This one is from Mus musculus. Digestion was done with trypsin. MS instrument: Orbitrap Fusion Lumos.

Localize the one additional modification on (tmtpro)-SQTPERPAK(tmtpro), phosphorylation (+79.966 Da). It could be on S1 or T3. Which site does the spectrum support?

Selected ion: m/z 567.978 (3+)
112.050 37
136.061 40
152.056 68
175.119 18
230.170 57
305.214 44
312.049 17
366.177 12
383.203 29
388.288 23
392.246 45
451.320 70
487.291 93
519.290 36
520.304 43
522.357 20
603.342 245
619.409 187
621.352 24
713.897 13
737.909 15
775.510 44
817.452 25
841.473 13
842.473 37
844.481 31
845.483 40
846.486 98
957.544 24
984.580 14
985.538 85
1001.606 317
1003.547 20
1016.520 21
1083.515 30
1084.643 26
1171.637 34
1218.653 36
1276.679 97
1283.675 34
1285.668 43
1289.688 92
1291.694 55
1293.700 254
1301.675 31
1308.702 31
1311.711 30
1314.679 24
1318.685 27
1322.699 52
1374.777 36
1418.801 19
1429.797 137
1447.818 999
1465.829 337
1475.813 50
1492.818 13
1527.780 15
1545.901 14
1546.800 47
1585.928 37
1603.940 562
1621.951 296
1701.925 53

Ion evidence (b1 at 392.246 and b2 at 520.304) fits T3, not S1. With the modification at T3, the peptide reads (tmtpro)-SQT(ph)PERPAK(tmtpro).

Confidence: 0.99
What each peak is: 305.214 whole tag, 383.203 internal-PER, 392.246 b1, 451.320 y1, 520.304 b2, 522.357 y2, 603.342 b3-H3PO4, 619.409 y3, 775.510 y4, 984.580 y6-NH3, 985.538 b6-H3PO4, 1001.606 y6, 1083.515 b6, 1084.643 y7-H3PO4, 1701.925 parent